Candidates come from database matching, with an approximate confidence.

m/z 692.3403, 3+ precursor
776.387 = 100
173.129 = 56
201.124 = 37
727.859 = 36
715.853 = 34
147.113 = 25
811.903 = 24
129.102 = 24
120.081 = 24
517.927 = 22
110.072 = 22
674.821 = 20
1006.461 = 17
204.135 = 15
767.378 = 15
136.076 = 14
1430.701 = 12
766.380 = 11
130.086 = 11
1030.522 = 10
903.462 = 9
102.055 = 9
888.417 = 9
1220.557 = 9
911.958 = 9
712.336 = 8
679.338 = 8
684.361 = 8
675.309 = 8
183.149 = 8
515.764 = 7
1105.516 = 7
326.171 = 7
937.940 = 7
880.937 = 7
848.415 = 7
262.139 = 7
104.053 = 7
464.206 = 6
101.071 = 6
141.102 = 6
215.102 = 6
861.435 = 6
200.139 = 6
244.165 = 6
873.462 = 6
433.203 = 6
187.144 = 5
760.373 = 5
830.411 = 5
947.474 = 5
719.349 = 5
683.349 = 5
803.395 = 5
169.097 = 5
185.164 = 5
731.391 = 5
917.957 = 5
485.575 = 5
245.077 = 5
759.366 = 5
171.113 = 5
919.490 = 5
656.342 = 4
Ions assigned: 147.113 [y1 +K] | 731.391 [y6] | 903.462 [y8 +GD] | 1006.461 [y9 +C] | 1105.516 [y10 +V] | 1220.557 [y11 +D] | 1430.701 [y13 +PL] | 715.853 [y13 2+] | 766.380 [y14 2+ +T] | 888.417 [y16 2+ +DE] | 937.940 [y17 2+ +V] | 201.124 [b2 +SL] | 129.102 [y1-H2O] | 130.086 [y1-NH3] | 200.139 [y2-H2O] | 173.129 [a2] | 326.171 [PLD internal] | 102.055 [E immonium]
Candidate peptides: {"SLVDETPLDVCGDEEVRAK": "99%"}
Mods: none | Elemental formula: C86H143N23O34S | Calculated mass: 2073.9888 Da | Precursor error: +4.9 ppm | Intensity explained: 37% | Source protein: Protein phosphatase 1 regulatory subunit 16A (Ppp1r16a, Q923M0) | Residues: 295-313 | Protein's organism: Mus musculus | Measured neutral mass: 2073.999 Da | Order taken from the database: S1-L2, D4-E5, P7-L8, G12-D13, E14-A18

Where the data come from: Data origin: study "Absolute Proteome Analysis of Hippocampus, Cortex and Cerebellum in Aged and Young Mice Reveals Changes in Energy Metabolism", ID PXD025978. Organism of origin: Mus musculus. Conditions of this sample: strain: C57BL/10J; extract: SDS lysate, MED FASP LysC and trypsin digest. Proteins were cut into peptides with trypsin. Which instrument and fragmentation? Q Exactive HF and HCD.